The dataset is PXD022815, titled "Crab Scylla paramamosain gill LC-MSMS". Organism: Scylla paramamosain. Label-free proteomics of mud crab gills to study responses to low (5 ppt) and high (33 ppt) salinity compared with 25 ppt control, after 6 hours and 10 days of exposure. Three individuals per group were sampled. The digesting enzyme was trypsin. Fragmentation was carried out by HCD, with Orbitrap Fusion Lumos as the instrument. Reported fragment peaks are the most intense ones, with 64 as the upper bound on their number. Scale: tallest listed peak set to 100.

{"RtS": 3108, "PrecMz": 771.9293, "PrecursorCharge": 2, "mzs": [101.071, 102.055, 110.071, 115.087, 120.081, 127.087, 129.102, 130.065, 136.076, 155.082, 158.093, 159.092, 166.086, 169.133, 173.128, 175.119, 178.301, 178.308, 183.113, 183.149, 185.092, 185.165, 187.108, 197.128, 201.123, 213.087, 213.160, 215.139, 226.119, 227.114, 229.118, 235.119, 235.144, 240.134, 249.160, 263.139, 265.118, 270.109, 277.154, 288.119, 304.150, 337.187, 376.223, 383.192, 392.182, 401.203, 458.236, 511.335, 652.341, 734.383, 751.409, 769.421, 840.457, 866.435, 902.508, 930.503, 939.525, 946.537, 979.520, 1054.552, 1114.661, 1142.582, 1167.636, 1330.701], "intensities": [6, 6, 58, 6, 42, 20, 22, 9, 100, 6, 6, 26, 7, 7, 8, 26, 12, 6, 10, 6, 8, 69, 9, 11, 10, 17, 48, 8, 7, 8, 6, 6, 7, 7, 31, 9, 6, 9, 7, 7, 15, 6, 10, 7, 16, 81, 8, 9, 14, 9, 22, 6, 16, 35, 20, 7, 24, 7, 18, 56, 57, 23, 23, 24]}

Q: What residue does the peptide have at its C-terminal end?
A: L/I, that is, leucine or isoleucine.

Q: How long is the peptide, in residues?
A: The peptide is 14 residues long.

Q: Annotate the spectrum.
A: {"y3+": 304.15, "y4+": 401.20, "y8+": 840.46, "y9+": 939.53, "y10+": 1054.55, "y11+": 1167.64, "y12+": 1330.70, "b2+": 213.16, "b3+": 376.22, "b8+": 946.54, "y4-H2O+": 383.19, "a2+": 185.17, "internal PN(+0.98)G": 270.11, "internal YID": 392.18, "internal DVSR": 458.24, "imm Y": 136.08}

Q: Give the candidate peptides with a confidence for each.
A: {"LVYIDVSRPVPN(+0.98)GL": "95%"}

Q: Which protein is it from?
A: Cartilage oligomeric matrix protein (O3P69_018961, A0AAW0SIJ1), residues 896 to 909.

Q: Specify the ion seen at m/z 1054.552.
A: The ion y10+ accounts for m/z 1054.552: the last 10 residues (DVSRPVPNGL), charge 1+.

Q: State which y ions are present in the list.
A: y3, y4, y8, y9, y10, y11 and y12.